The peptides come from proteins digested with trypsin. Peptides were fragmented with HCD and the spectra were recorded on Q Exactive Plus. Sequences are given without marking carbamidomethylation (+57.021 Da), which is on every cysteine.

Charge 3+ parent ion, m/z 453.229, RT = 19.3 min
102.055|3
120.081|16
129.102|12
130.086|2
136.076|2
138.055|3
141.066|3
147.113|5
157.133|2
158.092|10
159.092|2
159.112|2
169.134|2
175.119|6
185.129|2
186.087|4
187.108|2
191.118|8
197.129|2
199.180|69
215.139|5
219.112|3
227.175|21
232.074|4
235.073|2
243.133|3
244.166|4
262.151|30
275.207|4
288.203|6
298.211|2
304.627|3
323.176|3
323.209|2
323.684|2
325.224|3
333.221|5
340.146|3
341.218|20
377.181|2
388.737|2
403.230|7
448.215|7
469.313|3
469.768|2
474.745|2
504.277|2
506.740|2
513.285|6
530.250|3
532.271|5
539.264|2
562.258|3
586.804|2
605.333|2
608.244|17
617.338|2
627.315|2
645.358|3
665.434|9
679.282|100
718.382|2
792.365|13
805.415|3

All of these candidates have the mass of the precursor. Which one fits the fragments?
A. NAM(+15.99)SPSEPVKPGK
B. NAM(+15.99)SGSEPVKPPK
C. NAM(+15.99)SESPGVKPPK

B. b and y ions matched: 5 for A, 10 for B and 8 for C.

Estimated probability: 99%
Peak assignments: y1 at 147.113, y2 at 244.166, y3 at 341.218, y4 at 469.313, y6 at 665.434, y6(2+) at 333.221, y9(2+) at 469.768, y10(2+) at 513.285, y11(2+) at 586.804, b2 at 186.087, y1-H2O at 129.102, y1-NH3 at 130.086, y3-H2O at 323.209, y7-H2O(2+) at 388.737, y10-H2O(2+) at 504.277, a2 at 158.092, immonium E at 102.055